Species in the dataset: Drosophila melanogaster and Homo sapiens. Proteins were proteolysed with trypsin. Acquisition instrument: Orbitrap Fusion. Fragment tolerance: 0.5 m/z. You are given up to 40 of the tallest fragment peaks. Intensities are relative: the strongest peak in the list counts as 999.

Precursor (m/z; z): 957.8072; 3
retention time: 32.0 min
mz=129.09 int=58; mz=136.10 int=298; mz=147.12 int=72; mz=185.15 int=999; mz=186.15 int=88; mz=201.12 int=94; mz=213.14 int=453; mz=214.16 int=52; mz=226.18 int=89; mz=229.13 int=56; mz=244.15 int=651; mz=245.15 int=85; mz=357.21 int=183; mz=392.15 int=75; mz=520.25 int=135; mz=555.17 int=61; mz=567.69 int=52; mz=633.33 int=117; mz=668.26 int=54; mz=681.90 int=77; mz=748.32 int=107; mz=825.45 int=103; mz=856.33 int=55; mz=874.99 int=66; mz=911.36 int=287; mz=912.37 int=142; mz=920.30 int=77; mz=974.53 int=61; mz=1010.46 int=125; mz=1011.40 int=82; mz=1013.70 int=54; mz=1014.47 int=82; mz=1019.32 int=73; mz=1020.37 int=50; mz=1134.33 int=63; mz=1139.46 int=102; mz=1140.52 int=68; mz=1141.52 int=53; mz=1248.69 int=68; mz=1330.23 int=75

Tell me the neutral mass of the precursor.
Using (m/z − 1.00728) × 3, the mass is 2870.400 Da.

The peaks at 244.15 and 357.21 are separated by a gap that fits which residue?
Taking the difference yields 113.06, in agreement with leucine or isoleucine (L/I), residue mass 113.08.

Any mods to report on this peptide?
No, there is none to report.

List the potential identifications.
VIYGSAEGFHAVDLDSAEVYDIYLPK
Match confidence: 0.99
Not ruled out: nothing close

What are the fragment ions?
y1-18 at 129.09 | immonium Y at 136.10 | y1 at 147.12 | a2 at 185.15 | b2 at 213.14 | y2-18 at 226.18 | y2 at 244.15 | y3 at 357.21 | y4 or b5 at 520.25 | y5 at 633.33 | y6 at 748.32 | y7 at 911.36 | y7 isotope at 912.37 | y17^2 at 974.53 | y8 at 1010.46 | y8 isotope at 1011.40 | y9 at 1139.46 | y9 isotope at 1140.52 | y23^2 at 1248.69 | y24^2 at 1330.23

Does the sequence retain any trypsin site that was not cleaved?
None present.

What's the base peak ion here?
Ion: a2. m/z: 185.15. Corresponds to the first 2 residues (VI), charge 1+, minus CO.